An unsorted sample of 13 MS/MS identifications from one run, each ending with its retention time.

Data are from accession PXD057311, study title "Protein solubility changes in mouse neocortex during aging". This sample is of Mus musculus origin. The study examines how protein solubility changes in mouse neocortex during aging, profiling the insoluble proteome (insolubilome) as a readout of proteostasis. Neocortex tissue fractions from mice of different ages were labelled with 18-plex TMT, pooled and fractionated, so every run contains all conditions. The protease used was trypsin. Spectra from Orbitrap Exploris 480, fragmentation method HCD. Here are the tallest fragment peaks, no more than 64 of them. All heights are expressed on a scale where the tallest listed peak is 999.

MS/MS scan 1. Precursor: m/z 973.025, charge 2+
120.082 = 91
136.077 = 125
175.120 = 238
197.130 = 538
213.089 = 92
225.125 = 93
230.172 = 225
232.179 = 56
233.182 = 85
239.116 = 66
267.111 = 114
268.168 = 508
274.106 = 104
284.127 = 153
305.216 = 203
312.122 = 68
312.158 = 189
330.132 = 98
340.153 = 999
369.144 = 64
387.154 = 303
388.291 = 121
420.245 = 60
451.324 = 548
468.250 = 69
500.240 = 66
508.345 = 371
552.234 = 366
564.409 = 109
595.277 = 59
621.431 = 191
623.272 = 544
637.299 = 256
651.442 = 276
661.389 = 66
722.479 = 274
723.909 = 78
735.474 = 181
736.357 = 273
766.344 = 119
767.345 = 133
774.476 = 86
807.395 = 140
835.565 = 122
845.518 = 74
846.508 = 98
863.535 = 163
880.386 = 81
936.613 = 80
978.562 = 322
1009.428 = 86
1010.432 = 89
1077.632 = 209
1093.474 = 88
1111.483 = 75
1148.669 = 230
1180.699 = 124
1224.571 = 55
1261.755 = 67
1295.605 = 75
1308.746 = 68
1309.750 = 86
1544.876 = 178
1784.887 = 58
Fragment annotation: y1 at 451.324, b4 at 387.154, y3 at 651.442, y4 at 722.479, b6 at 637.299, cleaved tag at 305.216, y5 at 835.565, b7 at 766.344, y2 at 564.409, int(TDG) at 274.106, b3 at 330.132, b9+i at 1010.432, b9 at 1009.428, y9+i at 1309.750, b8 at 880.386, y6 at 936.613, b3-H2O at 312.122, y9 at 1308.746, b5 at 500.240, b4-H2O at 369.144
Matches:
  [Acetyl]-ATDGLHENETLASLK[TMTpro] [high, 99%]
tR = 89.7 min

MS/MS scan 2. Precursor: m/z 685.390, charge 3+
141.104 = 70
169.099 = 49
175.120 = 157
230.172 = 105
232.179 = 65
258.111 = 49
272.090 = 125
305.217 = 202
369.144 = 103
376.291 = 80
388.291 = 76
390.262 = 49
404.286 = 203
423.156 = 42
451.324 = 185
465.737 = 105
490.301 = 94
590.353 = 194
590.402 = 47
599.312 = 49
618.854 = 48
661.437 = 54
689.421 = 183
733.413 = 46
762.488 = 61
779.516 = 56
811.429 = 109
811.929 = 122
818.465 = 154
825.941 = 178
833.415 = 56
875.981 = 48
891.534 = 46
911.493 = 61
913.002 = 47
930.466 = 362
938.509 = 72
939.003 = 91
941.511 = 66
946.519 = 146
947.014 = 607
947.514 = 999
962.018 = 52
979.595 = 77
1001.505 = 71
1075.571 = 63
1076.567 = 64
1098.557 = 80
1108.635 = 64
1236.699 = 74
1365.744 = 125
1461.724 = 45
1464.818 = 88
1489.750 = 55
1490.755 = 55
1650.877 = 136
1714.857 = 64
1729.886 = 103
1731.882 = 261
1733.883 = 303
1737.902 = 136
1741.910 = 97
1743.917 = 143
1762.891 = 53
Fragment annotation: b1 at 404.286, cleaved tag at 305.217, b3 at 590.353, y1 at 451.324, b4 at 689.421, y12²⁺ at 825.941, b5 at 818.465, b6 at 946.519, y12 at 1650.877, y9 at 1365.744, y6²⁺ at 490.301, y10 at 1464.818, a1 at 376.291, y6 at 979.595, y8 at 1236.699, b7+i at 1076.567, y7 at 1108.635, b7 at 1075.571, y4-NH3 at 762.488, y4 at 779.516, y3-NH3 at 661.437, y4²⁺ at 390.262, y8²⁺ at 618.854, y2-NH3 at 590.402, y5-NH3 at 891.534
Matches:
  [TMTpro]-VGEVEQEAETARK[TMTpro] [high, 99%]
tR = 65.8 min

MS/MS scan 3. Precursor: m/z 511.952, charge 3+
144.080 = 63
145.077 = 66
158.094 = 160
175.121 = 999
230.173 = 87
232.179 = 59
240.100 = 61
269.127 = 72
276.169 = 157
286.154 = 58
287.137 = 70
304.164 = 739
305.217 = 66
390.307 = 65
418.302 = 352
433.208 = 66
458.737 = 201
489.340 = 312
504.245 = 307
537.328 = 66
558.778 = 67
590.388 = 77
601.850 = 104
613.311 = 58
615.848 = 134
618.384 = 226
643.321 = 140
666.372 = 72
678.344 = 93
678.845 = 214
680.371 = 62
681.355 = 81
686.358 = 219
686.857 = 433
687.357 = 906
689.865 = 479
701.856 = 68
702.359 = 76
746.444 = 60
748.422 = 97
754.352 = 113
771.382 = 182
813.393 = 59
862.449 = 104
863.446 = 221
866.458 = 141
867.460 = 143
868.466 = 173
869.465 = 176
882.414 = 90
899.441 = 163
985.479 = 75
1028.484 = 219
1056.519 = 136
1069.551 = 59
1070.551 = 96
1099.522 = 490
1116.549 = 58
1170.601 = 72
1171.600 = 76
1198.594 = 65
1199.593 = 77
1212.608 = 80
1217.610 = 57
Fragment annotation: y1 at 175.121, y2 at 304.164, y9-NH3 at 1099.522, b1 at 418.302, b2 at 489.340, y4 at 504.245, b3 at 618.384, y8-NH3 at 1028.484, y7²⁺ at 458.737, y6-NH3 at 771.382, y7-NH3 at 899.441, y1-NH3 at 158.094, y5-NH3 at 643.321, b8²⁺ at 615.848, a3 at 590.388, y2-NH3 at 287.137, y9²⁺ at 558.778, y3 at 433.208, cleaved tag at 305.217, a1 at 390.307, b9²⁺ at 680.371, b4 at 746.444, y9 at 1116.549, y2-H2O at 286.154
Matches:
  [TMTpro]-LAEQQRAEER [high, 99%]
tR = 14.6 min

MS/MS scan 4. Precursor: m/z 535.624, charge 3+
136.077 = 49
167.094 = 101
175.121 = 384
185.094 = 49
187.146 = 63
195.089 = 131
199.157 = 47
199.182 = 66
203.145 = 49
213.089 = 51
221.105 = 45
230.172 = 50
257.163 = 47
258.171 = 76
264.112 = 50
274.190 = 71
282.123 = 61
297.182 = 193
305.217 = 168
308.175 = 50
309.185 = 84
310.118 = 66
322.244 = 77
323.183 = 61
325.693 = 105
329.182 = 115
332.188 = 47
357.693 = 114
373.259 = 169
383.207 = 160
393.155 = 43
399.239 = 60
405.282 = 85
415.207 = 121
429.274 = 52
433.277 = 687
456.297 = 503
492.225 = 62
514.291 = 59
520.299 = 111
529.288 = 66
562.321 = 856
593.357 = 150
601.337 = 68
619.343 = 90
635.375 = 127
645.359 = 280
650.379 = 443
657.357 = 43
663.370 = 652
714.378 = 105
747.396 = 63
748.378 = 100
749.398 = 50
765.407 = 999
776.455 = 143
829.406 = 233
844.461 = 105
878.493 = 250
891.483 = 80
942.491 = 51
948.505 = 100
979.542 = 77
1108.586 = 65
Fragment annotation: y7-CH4SO at 765.407, b2 at 562.321, b1 at 433.277, b3 at 663.370, y4-CH4SO at 456.297, y6-CH4SO at 650.379, y1 at 175.121, b3-H2O at 645.359, y8-CH4SO at 878.493, y7 at 829.406, y5-CH4SO²⁺ at 297.182, y3 at 373.259, cleaved tag at 305.217, y7-CH4SO²⁺ at 383.207, y5-CH4SO at 593.357, b4 at 776.455, int(GH) at 195.089, a3 at 635.375, y7²⁺ at 415.207, y5²⁺ at 329.182, y6²⁺ at 357.693, y4 at 520.299, y6-CH4SO²⁺ at 325.693, y6 at 714.378, int(GH-CO) at 167.094, b6 at 948.505, a1 at 405.282, b5 at 891.483, y9-CH4SO at 979.542, y2 at 274.190, int(DGH) at 310.118, y10-CH4SO at 1108.586, precursor-CH4SO³⁺ at 514.291, y8 at 942.491, y2-NH3 at 257.163, y5 at 657.357
Matches:
  [TMTpro]-QETLDGHM[Oxidation]VVR [high, 99%]
tR = 48.7 min

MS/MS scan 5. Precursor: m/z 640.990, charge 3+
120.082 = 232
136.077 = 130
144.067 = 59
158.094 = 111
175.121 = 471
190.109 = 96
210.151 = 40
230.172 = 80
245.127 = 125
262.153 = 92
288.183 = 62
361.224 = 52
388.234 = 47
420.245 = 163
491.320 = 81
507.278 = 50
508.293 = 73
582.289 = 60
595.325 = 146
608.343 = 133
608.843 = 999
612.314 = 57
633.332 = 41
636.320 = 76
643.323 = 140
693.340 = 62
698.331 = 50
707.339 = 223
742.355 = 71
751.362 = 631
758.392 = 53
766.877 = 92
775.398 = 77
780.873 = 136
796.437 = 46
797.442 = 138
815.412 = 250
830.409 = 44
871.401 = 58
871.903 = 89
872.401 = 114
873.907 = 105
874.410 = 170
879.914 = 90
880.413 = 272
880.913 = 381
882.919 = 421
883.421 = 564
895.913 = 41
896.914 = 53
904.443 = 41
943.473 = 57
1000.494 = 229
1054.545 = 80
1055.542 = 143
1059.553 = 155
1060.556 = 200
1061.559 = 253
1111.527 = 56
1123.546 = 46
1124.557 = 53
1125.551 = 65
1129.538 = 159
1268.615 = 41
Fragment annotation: y13²⁺ at 751.362, y1 at 175.121, y7 at 815.412, F immonium at 120.082, y9 at 1000.494, b10²⁺ at 707.339, b1 at 420.245, y10 at 1129.538, y5 at 595.325, y11²⁺ at 643.323, b11²⁺ at 780.873, Y immonium at 136.077, y2-NH3 at 245.127, y1-NH3 at 158.094, y2 at 262.153, b4-NH3 at 775.398, b3 at 636.320, y4 at 508.293, y13-H2O²⁺ at 742.355, b8²⁺ at 582.289, y8 at 943.473, y10-H2O at 1111.527, y6 at 758.392, y3 at 361.224, b2 at 507.278, b10-H2O²⁺ at 698.331, b12²⁺ at 830.409, y11-NH3 at 1268.615, b5-NH3 at 904.443
Matches:
  [TMTpro]-DSEREGQGYSFVSR [high, 99%]
tR = 39.8 min

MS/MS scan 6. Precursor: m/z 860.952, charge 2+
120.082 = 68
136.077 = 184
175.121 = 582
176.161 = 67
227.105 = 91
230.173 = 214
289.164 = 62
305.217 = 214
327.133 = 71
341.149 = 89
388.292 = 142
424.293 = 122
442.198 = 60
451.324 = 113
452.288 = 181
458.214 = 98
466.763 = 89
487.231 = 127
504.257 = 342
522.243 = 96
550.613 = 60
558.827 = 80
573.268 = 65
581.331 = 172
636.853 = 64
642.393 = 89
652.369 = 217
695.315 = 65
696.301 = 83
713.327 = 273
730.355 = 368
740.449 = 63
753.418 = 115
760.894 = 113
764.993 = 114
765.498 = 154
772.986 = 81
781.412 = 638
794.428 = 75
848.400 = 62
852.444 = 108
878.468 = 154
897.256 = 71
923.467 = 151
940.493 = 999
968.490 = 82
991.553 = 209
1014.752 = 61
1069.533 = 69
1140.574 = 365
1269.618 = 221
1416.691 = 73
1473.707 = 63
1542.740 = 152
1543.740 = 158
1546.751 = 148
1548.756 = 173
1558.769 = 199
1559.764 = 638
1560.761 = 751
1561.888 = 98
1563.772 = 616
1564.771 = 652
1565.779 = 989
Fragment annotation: y8 at 940.493, b4 at 781.412, y1 at 175.121, y6 at 730.355, y10 at 1140.574, y4 at 504.257, y6-NH3 at 713.327, y11 at 1269.618, b3 at 652.369, cleaved tag at 305.217, b6 at 991.553, b1 at 452.288, b2 at 581.331, b5 at 878.468, y8-NH3 at 923.467, y4-NH3 at 487.231, a1 at 424.293, a4 at 753.418, precursor-NH3²⁺ at 852.444, int(EP) at 227.105, int(PEN) at 341.149, y9 at 1069.533, F immonium at 120.082, y2 at 289.164, int(PENT) at 442.198
Matches:
  [TMTpro]-FEAEPLPENTNR [high, 99%]
tR = 69.6 min

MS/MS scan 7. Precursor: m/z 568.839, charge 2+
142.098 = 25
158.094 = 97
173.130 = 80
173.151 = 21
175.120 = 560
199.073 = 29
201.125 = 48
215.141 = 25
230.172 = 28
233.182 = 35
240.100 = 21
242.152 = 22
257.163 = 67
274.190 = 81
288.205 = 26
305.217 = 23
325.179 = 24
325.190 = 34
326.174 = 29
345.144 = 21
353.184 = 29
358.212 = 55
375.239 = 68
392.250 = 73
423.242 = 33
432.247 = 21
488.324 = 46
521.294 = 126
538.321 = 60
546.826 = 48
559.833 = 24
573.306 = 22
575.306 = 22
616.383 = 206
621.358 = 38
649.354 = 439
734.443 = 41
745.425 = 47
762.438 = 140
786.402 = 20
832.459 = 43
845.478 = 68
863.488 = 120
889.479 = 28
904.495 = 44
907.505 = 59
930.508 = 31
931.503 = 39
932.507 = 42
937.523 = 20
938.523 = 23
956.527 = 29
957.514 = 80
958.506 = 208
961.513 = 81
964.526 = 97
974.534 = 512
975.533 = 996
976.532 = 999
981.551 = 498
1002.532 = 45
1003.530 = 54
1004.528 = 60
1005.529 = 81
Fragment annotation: y1 at 175.120, b3 at 649.354, y5 at 616.383, b4 at 762.438, b2 at 521.294, b5 at 863.488, y1-NH3 at 158.094, y2 at 274.190, b1 at 392.250, y3 at 375.239, b5-H2O at 845.478, y2-NH3 at 257.163, y3-NH3 at 358.212, y6 at 745.425, y4 at 488.324, a4 at 734.443, a3 at 621.358, precursor-H2O²⁺ at 559.833, cleaved tag at 305.217
Matches:
  [TMTpro]-SEQITVR [high, 99%]
tR = 29.1 min

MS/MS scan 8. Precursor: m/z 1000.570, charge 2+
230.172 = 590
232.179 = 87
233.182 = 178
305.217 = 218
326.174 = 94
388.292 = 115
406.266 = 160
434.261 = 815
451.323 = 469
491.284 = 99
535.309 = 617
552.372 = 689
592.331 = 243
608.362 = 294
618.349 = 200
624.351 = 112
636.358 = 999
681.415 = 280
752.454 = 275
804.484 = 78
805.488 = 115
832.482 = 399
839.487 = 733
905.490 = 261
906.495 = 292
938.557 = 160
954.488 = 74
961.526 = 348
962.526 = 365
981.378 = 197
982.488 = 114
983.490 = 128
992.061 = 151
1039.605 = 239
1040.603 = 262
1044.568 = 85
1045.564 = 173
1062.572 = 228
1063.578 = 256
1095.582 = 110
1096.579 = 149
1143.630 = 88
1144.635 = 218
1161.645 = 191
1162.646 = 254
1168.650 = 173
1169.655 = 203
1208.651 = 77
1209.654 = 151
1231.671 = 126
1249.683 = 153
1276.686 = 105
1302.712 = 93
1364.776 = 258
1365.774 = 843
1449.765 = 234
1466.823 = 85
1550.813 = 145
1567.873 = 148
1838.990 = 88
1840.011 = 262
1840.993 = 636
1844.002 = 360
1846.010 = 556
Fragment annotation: b3 at 636.358, b1 at 434.261, y5 at 839.487, y2 at 552.372, b2 at 535.309, y1 at 451.323, b5 at 832.482, b6+i at 962.526, b6 at 961.526, a3 at 608.362, y3 at 681.415, y4 at 752.454, y7+i at 1040.603, y10 at 1364.776, b7+i at 1063.578, b8+i at 1162.646, y7 at 1039.605, b7 at 1062.572, cleaved tag at 305.217, y8+i at 1169.655, b3-H2O at 618.349, b8 at 1161.645, y8 at 1168.650, a1 at 406.266, y6 at 938.557, int(PVE) at 326.174, b8-H2O at 1143.630, b7-H2O at 1044.568, a5 at 804.484
Matches:
  [TMTpro]-ETTPVETVSAETK[TMTpro] [high, 99%]
tR = 69.1 min

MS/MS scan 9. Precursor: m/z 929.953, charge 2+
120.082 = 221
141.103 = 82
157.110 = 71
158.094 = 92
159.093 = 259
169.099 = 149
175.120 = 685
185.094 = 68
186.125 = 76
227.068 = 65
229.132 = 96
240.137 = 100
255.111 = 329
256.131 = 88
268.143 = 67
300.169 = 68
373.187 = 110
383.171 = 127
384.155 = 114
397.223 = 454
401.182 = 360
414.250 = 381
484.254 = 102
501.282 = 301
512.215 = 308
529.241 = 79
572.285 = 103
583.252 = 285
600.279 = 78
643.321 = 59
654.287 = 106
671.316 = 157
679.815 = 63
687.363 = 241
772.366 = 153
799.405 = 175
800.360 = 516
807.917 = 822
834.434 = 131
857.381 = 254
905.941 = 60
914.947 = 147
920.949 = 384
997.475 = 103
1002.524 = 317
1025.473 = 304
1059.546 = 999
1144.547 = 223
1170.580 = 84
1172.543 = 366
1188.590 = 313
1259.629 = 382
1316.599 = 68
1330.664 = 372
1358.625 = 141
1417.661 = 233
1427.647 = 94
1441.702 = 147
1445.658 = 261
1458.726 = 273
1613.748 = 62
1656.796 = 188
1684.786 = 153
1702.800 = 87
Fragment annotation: y10 at 1059.546, y15²⁺ at 807.917, y1 at 175.120, b7 at 800.360, y4-NH3 at 397.223, precursor-H2O²⁺ at 920.949, y12 at 1259.629, y4 at 414.250, y13 at 1330.664, b11 at 1172.543, b3 at 401.182, y9 at 1002.524, y11 at 1188.590, b4-NH3 at 512.215, b10 at 1025.473, y5 at 501.282, b5-NH3 at 583.252, y14 at 1458.726, b13 at 1445.658, W immonium at 159.093, b8 at 857.381, y6 at 687.363, a13 at 1417.661, a11 at 1144.547, F immonium at 120.082, a16 at 1656.796, y15-NH3²⁺ at 799.405, b6 at 671.316, a7 at 772.366, b16 at 1684.786, int(PA) at 169.099, y14-NH3 at 1441.702, b12 at 1358.625, y7 at 834.434, b3-H2O at 383.171, b3-NH3 at 384.155, a3 at 373.187, b6-NH3 at 654.287, a5 at 572.285, a10 at 997.475, y5-NH3 at 484.254, int(PAA) at 240.137, y2-NH3 at 229.132, b13-H2O at 1427.647, y1-NH3 at 158.094, int(SPA) at 256.131, y11-H2O at 1170.580, int(PA-CO) at 141.103, b4 at 529.241, b5 at 600.279, y1-H2O at 157.110, int(SP) at 185.094, y3-NH3 at 300.169, b2-H2O at 227.068, b12²⁺ at 679.815, b15 at 1613.748, a6 at 643.321
Matches:
  [Acetyl]-SDRQAAEGPAFWSPAAR [high, 99%]
tR = 75.2 min

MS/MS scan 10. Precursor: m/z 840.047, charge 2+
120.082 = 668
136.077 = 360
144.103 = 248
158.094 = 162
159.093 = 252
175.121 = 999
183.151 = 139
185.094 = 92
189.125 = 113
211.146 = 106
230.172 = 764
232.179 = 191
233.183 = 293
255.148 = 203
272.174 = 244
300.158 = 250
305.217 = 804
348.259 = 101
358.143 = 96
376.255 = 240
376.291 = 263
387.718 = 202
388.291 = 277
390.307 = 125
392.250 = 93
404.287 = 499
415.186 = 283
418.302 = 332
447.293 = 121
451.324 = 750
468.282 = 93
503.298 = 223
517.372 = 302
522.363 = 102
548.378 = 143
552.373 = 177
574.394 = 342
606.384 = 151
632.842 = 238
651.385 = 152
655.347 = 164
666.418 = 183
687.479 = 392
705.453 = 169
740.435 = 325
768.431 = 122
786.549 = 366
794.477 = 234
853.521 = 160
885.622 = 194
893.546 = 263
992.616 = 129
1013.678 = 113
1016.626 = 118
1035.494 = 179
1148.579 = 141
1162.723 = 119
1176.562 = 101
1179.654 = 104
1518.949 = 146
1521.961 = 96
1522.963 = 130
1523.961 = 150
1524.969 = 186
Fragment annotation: cleaved tag at 305.217, y1 at 451.324, b1 at 404.287, b4 at 687.479, b5 at 786.549, b3 at 574.394, b2 at 517.372, a1 at 376.291, y5 at 893.546, y4 at 794.477, b6 at 885.622, y3 at 666.418, y2 at 552.373, y6 at 992.616, y8 at 1162.723, b7 at 1013.678
Matches:
  [TMTpro]-VLGIVVQNTK[TMTpro] [high, 99%]
tR = 90.9 min

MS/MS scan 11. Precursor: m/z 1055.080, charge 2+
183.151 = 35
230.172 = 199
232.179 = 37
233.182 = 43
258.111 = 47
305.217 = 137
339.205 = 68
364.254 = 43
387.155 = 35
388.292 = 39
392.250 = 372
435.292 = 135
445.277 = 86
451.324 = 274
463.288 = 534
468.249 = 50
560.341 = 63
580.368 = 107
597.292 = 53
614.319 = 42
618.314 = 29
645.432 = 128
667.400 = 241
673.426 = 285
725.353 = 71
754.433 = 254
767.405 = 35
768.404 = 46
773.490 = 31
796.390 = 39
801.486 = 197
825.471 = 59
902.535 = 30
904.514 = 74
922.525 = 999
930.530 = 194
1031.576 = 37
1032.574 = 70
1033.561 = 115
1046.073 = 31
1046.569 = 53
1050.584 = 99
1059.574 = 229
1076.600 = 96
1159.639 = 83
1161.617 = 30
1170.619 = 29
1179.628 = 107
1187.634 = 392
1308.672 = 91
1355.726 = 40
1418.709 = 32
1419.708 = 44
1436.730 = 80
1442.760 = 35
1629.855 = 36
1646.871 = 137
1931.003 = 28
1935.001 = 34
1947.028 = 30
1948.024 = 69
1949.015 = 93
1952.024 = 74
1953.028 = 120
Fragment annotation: y6 at 922.525, b2 at 463.288, b8 at 1187.634, b1 at 392.250, b4 at 673.426, y1 at 451.324, y4 at 754.433, y3 at 667.400, b7 at 1059.574, b5 at 801.486, b6 at 930.530, y12 at 1646.871, cleaved tag at 305.217, a2 at 435.292, a4 at 645.432, y7-NH3 at 1033.561, y2 at 580.368, y8 at 1179.628, y7 at 1050.584, y9 at 1308.672, b2-H2O at 445.277, a8 at 1159.639, y10 at 1436.730, y6-H2O at 904.514, int(PIQEEQ) at 725.353, y7-H2O at 1032.574, int(PIQ) at 339.205, b3 at 560.341, y5 at 825.471, precursor-NH3²⁺ at 1046.569, int(PIQEE) at 597.292, int(PIQE) at 468.249, int(QE) at 258.111, y10-NH3 at 1419.708, a1 at 364.254, b10 at 1355.726, a7 at 1031.576, y12-NH3 at 1629.855, b11 at 1442.760, int(QEE) at 387.155, y10-H2O at 1418.709, a5 at 773.490, precursor-H2O²⁺ at 1046.073, a6 at 902.535, y8-H2O at 1161.617
Matches:
  [TMTpro]-SAPIQEEQPASSEK[TMTpro] [high, 99%]
tR = 52.1 min

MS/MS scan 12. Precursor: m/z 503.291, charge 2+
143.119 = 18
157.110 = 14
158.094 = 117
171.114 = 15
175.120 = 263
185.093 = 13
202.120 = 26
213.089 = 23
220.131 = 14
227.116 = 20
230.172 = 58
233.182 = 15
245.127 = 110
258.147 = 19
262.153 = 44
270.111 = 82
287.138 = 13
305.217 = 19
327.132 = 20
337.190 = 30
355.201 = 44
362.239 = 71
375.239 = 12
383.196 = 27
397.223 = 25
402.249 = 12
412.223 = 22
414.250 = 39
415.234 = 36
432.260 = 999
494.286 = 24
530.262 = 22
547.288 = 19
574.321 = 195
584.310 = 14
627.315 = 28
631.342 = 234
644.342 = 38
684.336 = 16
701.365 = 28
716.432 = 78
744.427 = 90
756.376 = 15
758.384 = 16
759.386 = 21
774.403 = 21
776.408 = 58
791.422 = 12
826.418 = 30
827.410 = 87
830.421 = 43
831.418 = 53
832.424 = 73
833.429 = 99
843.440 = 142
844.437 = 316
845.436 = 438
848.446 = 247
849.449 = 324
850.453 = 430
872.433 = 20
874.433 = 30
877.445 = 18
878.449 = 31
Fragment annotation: y4 at 432.260, y1 at 175.120, b4 at 631.342, b3 at 574.321, y1-NH3 at 158.094, y2-NH3 at 245.127, b5 at 744.427, int(PDG) at 270.111, a5 at 716.432, b1 at 362.239, y2 at 262.153, y4-H2O at 414.250, y6 at 644.342, y4-NH3 at 415.234, y6-NH3 at 627.315, int(PDGL) at 383.196, precursor-H2O²⁺ at 494.286, int(PD) at 213.089, y5-NH3 at 530.262, y5 at 547.288, int(GLS) at 258.147, cleaved tag at 305.217, int(GL-CO) at 143.119, int(GL) at 171.114, y1-H2O at 157.110, int(PD-CO) at 185.093, y3 at 375.239
Matches:
  [TMTpro]-GPDGLSR [high, 99%]
tR = 20.0 min

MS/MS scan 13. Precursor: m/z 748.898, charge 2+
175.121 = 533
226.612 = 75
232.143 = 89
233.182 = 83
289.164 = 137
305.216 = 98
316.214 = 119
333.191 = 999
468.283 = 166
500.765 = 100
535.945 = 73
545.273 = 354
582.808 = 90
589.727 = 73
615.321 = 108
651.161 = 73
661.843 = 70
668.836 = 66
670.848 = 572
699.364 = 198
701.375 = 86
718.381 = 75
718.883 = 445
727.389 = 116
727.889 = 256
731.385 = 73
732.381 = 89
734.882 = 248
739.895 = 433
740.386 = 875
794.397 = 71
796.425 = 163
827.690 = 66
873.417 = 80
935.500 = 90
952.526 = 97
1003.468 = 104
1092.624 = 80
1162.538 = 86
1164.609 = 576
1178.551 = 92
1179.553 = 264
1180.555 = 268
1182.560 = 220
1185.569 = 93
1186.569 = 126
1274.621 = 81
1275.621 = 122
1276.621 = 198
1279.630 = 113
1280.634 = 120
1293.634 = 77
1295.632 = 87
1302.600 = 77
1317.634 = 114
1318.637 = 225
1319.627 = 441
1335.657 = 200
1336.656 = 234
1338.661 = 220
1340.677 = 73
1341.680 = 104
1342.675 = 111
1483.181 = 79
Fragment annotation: y3 at 333.191, precursor-NH3²⁺ at 740.386, b7 at 1164.609, y1 at 175.121, precursor-H2O²⁺ at 739.895, y5 at 545.273, b1 at 468.283, b4 at 796.425, cleaved tag at 305.216, b5 at 952.526, b5-NH3 at 935.500, b7²⁺ at 582.808, y2 at 232.143, y6 at 701.375, b9²⁺ at 661.843
Matches:
  [TMTpro]-YAQERPDTGR [high, 99%]
tR = 14.1 min